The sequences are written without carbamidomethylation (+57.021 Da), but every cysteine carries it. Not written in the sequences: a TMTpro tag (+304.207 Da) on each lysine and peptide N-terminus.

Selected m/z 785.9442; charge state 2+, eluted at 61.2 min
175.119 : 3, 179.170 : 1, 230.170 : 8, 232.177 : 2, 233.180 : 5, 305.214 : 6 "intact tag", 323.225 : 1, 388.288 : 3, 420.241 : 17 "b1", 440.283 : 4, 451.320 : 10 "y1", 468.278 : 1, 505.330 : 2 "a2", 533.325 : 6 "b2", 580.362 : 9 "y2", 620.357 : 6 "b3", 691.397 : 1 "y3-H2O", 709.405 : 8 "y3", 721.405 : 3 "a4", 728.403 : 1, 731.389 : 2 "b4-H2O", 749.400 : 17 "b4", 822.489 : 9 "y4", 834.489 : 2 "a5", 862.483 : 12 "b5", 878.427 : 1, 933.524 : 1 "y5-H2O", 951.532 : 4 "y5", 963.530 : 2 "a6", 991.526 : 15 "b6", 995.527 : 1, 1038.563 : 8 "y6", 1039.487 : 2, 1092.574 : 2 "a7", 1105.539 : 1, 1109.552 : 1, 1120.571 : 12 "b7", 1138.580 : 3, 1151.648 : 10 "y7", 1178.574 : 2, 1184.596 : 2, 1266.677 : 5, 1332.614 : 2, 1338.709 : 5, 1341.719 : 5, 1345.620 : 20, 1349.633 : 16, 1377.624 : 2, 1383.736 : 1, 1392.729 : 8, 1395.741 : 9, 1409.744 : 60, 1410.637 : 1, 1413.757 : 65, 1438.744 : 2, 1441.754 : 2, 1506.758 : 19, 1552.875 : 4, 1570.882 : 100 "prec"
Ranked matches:
1. DLSELEEK, 99%
Monoisotopic mass: 1569.8747 Da
Intensity explained: 50%
From protein: Leucine carboxyl methyltransferase 1 (Lcmt1, Q6P4Z6)
Precursor neutral mass: 1569.874 Da
Order taken from the database: none

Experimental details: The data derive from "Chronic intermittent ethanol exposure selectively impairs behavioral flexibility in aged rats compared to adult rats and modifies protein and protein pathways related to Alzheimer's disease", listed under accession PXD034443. Source organism: Rattus norvegicus. Conditions of this sample: material: hippocampus; time: aged (70 weeks old at start); tmt mix: ethanol gavage and water gavage rats; fraction: 15. Proteolytic enzyme: trypsin. The mass spectrometer used for acquisition was Q Exactive HF.